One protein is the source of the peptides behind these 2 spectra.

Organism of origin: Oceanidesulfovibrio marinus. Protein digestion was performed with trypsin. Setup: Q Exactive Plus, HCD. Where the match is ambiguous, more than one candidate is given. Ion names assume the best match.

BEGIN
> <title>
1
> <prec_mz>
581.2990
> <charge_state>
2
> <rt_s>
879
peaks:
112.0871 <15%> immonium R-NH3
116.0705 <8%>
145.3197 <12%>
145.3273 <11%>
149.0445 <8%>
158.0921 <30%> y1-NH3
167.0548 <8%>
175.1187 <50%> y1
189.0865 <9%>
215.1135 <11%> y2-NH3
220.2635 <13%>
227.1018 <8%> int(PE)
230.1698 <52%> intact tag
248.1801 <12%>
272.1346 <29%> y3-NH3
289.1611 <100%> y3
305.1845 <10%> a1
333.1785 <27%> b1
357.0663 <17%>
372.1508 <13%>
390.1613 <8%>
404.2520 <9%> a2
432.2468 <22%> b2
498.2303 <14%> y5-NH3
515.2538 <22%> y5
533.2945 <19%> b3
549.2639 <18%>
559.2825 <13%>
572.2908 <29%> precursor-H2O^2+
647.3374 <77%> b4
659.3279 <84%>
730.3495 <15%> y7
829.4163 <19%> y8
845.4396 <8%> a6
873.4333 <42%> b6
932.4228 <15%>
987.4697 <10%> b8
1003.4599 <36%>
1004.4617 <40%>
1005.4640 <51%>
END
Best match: [TMT6plex]-CVTNPEGGR 99%

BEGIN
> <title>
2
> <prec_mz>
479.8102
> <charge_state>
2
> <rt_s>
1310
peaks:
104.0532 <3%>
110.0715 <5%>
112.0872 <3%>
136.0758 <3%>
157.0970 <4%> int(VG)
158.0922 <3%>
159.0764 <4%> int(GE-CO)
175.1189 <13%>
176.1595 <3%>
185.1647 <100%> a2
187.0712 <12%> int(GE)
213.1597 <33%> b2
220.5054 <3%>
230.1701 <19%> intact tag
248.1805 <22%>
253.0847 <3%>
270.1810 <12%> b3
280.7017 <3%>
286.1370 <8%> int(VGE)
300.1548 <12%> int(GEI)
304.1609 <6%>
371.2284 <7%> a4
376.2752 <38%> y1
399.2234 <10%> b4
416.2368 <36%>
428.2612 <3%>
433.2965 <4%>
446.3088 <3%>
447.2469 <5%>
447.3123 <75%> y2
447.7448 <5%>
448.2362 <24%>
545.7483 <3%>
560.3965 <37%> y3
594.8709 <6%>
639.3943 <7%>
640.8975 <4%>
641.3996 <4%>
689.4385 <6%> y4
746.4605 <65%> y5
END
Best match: LVGEIAK[TMT6plex] 98%

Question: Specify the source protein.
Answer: Chaperone protein DnaK (dnaK, A0A6P1ZEN0).

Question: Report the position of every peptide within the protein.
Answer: CVTNPEGGR (26-34), LVGEIAK (48-54).

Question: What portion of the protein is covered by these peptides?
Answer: Of the 638 residues in the protein, the peptides cover 16, or 3%.